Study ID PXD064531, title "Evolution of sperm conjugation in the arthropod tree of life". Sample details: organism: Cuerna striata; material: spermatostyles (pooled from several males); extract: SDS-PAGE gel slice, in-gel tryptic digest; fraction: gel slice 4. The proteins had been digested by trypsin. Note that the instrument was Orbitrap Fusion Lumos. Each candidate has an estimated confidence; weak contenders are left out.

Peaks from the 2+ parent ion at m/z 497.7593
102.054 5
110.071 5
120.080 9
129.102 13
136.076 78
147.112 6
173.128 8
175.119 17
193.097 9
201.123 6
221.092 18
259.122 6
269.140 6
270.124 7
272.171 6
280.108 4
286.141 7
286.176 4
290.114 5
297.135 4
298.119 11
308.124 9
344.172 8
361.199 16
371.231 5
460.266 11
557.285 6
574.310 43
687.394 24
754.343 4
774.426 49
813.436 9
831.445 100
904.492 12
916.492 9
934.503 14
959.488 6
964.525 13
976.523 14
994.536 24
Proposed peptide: YGSLNVWR (secure, 99%)
Mods: none
Elemental formula: C46H67N13O12
Calculated mass: 993.5032 Da
Share of listed intensity explained: 68%
Observed mass: 993.504 Da
Fragment ions:
102.054 5 none
110.071 5 none
120.080 9 none
129.102 13 none
136.076 78 Y immonium
147.112 6 none
173.128 8 int SL-CO
175.119 17 y1+
193.097 9 a2+
201.123 6 int SL
221.092 18 b2+
259.122 6 none
269.140 6 none
270.124 7 none
272.171 6 none
280.108 4 none
286.141 7 none
286.176 4 none
290.114 5 b3-H2O+
297.135 4 none
298.119 11 none
308.124 9 b3+
344.172 8 y2-NH3+
361.199 16 y2+
371.231 5 none
460.266 11 y3+
557.285 6 y4-NH3+
574.310 43 y4+
687.394 24 y5+
754.343 4 none
774.426 49 y6+
813.436 9 y7-H2O+
831.445 100 y7+
904.492 12 none
916.492 9 none
934.503 14 none
959.488 6 none
964.525 13 none
976.523 14 none
994.536 24 none